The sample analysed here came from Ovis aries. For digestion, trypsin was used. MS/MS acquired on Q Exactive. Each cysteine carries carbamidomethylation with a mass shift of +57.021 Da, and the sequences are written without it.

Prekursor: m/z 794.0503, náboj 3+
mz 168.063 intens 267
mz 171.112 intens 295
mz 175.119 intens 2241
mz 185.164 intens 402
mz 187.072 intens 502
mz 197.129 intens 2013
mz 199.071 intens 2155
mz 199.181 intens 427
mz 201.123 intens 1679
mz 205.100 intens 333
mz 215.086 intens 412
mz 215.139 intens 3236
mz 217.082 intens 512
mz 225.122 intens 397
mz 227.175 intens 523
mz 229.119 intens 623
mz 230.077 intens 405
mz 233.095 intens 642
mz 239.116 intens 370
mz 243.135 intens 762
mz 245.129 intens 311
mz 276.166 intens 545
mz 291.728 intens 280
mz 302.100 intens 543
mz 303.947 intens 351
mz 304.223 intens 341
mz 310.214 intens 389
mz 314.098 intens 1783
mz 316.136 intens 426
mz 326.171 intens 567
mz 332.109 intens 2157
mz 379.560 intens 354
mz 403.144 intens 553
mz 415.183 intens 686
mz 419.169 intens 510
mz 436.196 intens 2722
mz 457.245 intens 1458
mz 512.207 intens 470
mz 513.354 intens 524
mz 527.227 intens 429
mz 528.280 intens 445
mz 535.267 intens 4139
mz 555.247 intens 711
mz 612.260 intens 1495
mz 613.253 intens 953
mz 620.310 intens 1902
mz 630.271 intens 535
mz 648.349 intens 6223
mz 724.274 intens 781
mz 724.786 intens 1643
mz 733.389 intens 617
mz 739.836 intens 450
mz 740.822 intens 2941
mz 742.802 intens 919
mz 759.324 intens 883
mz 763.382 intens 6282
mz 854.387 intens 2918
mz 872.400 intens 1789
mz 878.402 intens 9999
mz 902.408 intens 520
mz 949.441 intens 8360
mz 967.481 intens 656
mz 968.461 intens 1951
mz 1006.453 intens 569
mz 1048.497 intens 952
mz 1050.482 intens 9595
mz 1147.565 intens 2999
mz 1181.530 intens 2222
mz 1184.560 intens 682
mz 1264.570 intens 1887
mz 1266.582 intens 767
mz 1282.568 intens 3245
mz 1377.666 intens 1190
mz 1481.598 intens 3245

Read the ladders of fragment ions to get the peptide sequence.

The precursor at m/z 794.0503 with charge 3+ has a neutral mass of 2379.129 Da.

Start at 19.018 (water plus a proton) and follow the y series from the C-terminus:
y1 175.119: +156.101 = R
y2 276.166: +101.047 = T
y3 436.196: +160.030 = C(+57.02)
y4 535.267: +99.071 = V
y5 648.349: +113.082 = L/I
y6 763.382: +115.033 = D
y7 878.402: +115.020 = D
y8 949.441: +71.039 = A
y9 1050.482: +101.041 = T
y10 1181.530: +131.048 = M
y11 1282.568: +101.038 = T
Taking the last y ion from MH+ leaves 1097.57 = a stretch that the mass alone does not identify

b ions: N-terminus first, starting mass one proton (1.007):
b2 243.135: +242.128 = a gap, perhaps E + L/I, or K + N
b ion 630.271: +387.136 = a stretch that the mass alone does not identify
b ion 759.324: +129.053 = E
b ion 872.400: +113.076 = L/I

The complement of y 1282.568 lies 226.18 from b 872.400: tentatively L/I + L/I

Sequence with mass gaps: <gap 242.128><gap 387.136>EL<gap 226.18>TMTADDLVCTR. I and L are not distinguished.

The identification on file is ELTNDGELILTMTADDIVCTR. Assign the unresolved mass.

The gap of 242.128 is EL, calculated 242.127.
The gap of 387.136 is TNDG, calculated 387.139.
The gap of 226.18 is IL, calculated 226.168.
The whole peptide comes to 2379.130 Da, against 2379.129 measured.

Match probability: 0.99
Annotated peaks:
878.402: y7
1050.482: y9
949.441: y8
763.382: y6
648.349: y5
535.267: y4
1282.568: y11
215.139: a2
854.387: b8-H2O
436.196: y3
175.119: y1
1181.530: y10
968.461: b9-NH3
1264.570: y11-H2O
872.400: b8
201.123: int. DI-CO
612.260: b6-H2O
1377.666: y12-H2O
613.253: b6-NH3
759.324: b7
243.135: b2
555.247: b5-H2O
415.183: int. DGEL
967.481: b9-H2O
233.095: int. TM
229.119: int. DI
326.171: b3-H2O
403.144: int. TADD
276.166: y2
302.100: int. DGE
630.271: b6
227.175: int. LI
419.169: y3-NH3
187.072: int. GE
199.181: int. LI-CO
215.086: int. TM-H2O
230.077: int. ND
225.122: b2-H2O
205.100: int. TM-CO